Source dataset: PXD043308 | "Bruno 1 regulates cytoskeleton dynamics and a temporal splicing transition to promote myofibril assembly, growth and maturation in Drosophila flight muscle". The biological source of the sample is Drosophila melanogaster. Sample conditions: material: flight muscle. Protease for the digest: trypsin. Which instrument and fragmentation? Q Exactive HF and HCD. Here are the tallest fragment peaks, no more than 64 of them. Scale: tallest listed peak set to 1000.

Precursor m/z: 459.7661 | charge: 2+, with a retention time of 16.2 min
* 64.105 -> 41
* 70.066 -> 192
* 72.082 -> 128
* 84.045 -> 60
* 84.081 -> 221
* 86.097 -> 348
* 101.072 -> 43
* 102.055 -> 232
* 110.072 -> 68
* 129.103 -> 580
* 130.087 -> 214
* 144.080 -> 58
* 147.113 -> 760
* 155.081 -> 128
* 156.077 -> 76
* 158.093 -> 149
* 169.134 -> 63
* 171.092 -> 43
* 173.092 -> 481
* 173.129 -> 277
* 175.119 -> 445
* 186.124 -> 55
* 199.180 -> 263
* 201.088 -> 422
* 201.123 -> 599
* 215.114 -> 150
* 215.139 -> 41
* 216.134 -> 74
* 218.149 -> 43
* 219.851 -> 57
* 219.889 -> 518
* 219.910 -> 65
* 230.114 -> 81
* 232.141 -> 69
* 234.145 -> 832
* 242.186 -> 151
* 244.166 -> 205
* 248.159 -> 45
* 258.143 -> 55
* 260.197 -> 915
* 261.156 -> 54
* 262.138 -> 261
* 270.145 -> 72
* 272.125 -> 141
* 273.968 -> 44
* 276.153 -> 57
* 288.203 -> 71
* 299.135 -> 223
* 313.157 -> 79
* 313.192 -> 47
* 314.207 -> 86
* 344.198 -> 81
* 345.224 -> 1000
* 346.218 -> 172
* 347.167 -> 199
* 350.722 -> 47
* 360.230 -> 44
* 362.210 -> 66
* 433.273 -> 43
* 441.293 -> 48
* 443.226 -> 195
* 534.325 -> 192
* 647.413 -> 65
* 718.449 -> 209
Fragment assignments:
* 84.045 = immonium E-H2O
* 84.081 = immonium K-NH3
* 86.097 = immonium L/I
* 102.055 = immonium E
* 129.103 = y1-H2O+
* 130.087 = y1-NH3+
* 147.113 = y1+
* 173.092 = a2+
* 201.088 = b2+
* 248.159 = y2+
* 272.125 = b3+
* 350.722 = y6-H2O++
* 433.273 = y3+
* 534.325 = y4+
* 647.413 = y5+
* 718.449 = y6+
Sequences that fit:
#1 AEALTK(+57.02)TK: high, 90%
Modified residues: carbamidomethylation on K6; Precursor mass error: -0.6 ppm; Matched intensity: 32%; Backbone bonds with an ion: 6 of 7; Protein: 10 kDa heat shock protein, mitochondrial (Dmel\CG11267, Q9VU35); Measured neutral mass: 917.518 Da; Residues whose order the peaks leave open: A1-E2